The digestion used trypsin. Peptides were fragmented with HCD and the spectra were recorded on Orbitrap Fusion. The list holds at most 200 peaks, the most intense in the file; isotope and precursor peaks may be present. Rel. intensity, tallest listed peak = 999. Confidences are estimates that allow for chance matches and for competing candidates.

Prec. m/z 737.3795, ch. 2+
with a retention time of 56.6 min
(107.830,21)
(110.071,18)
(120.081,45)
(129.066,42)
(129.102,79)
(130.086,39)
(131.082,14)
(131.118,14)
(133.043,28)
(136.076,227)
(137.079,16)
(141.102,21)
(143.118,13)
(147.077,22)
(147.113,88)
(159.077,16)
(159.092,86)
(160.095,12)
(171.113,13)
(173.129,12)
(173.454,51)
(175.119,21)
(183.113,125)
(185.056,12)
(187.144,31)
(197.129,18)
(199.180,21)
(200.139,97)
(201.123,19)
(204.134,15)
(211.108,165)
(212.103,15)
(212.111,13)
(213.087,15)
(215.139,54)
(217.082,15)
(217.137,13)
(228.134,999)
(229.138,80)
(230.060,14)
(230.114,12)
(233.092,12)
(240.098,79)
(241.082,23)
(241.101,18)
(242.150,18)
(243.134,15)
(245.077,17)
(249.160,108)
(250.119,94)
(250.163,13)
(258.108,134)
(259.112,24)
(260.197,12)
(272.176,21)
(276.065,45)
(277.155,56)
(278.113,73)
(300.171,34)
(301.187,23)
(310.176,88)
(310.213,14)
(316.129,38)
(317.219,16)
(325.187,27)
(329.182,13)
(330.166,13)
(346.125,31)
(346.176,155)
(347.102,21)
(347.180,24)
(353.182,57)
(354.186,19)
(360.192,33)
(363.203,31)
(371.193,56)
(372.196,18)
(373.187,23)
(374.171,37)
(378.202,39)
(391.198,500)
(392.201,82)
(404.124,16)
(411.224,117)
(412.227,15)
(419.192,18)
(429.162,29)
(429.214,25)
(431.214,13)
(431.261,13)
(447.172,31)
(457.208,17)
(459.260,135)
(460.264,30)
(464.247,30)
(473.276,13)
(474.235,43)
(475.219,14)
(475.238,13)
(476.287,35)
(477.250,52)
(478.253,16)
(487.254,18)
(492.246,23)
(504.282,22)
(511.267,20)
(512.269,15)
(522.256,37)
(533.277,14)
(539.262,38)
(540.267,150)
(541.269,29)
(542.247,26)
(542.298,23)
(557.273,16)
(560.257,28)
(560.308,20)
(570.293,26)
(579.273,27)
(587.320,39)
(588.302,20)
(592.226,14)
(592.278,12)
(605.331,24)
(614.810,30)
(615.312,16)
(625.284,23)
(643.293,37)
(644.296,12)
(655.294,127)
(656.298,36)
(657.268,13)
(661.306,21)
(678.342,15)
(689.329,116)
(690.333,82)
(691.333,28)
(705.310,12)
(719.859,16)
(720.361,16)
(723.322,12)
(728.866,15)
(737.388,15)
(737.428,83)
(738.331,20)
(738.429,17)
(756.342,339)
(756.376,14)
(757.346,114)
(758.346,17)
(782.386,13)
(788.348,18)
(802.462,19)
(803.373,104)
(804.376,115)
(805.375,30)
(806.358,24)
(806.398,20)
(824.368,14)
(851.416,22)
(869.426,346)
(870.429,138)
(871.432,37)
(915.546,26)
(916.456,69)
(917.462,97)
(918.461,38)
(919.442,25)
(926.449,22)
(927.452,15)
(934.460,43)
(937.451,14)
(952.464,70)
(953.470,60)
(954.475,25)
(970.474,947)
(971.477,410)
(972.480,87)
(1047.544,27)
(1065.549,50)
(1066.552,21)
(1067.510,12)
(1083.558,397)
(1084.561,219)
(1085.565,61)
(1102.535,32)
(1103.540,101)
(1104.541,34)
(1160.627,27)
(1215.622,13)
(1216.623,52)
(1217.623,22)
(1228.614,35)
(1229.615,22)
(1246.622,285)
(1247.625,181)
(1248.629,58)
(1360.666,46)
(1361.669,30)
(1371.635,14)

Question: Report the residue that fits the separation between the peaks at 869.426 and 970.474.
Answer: Measured gap 101.048 versus residue mass 101.048: a match to threonine (T).

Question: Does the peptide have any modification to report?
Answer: No.

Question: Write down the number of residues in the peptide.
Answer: Length: 12 residues.

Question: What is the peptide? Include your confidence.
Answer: LNYLTLTDETYK
Probability: 0.99
Close rivals: nothing close

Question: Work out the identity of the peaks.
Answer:
- 129.102: y1-H2O
- 130.086: y1-NH3
- 136.076: immonium Y
- 137.079: immonium Y iso1
- 147.113: y1
- 187.144: int LT-CO
- 197.129: int LT-H2O
- 200.139: a2
- 211.108: b2-NH3
- 212.111: b2-NH3 iso1
- 215.139: int LT
- 217.082: int TD
- 228.134: b2
- 229.138: b2 iso1
- 245.077: int DE
- 249.160: int YL-CO
- 250.119: int NY-CO
- 250.163: int YL-CO iso1
- 277.155: int YL
- 278.113: int NY
- 310.176: y2
- 330.166: int LTD
- 346.125: int TDE
- 360.192: int YLT-H2O
- 363.203: a3
- 373.187: b3-H2O
- 374.171: b3-NH3
- 378.202: int YLT
- 391.198: b3
- 392.201: b3 iso1
- 411.224: y3
- 412.227: y3 iso1
- 431.214: int TLTD
- 447.172: int TDET
- 476.287: a4
- 487.254: b4-NH3
- 492.246: int NYLT
- 504.282: b4
- 522.256: y4-H2O
- 533.277: y9-H2O++
- 540.267: y4
- 541.269: y4 iso1
- 587.320: b5-H2O
- 588.302: b5-NH3
- 605.331: b5
- 614.810: y10-H2O++
- 615.312: y10-H2O++ iso1
- 655.294: y5
- 656.298: y5 iso1
- 728.866: p-NH3++
- 756.342: y6
- 757.346: y6 iso1
- 758.346: y6 iso2
- 851.416: y7-H2O
- 869.426: y7
- 870.429: y7 iso1
- 871.432: y7 iso2
- 917.462: b8-NH3
- 918.461: b8-NH3 iso1
- 952.464: y8-H2O
- 953.470: y8-H2O iso1
- 954.475: y8-H2O iso2
- 970.474: y8
- 971.477: y8 iso1
- 972.480: y8 iso2
- 1065.549: y9-H2O
- 1066.552: y9-H2O iso1
- 1083.558: y9
- 1084.561: y9 iso1
- 1085.565: y9 iso2
- 1228.614: y10-H2O
- 1229.615: y10-H2O iso1
- 1246.622: y10
- 1247.625: y10 iso1
- 1248.629: y10 iso2
- 1360.666: y11
- 1361.669: y11 iso1
Likely also present: EQLWINPDC(cam)GLK (2+, m/z 736.86): b2 258.108, y2 260.197, y3 317.219, b3 371.193, y4 477.250, b4 557.273, y5 592.278, y6 689.329, y7 803.373, y8 916.456, y9 1102.535, y10 1215.622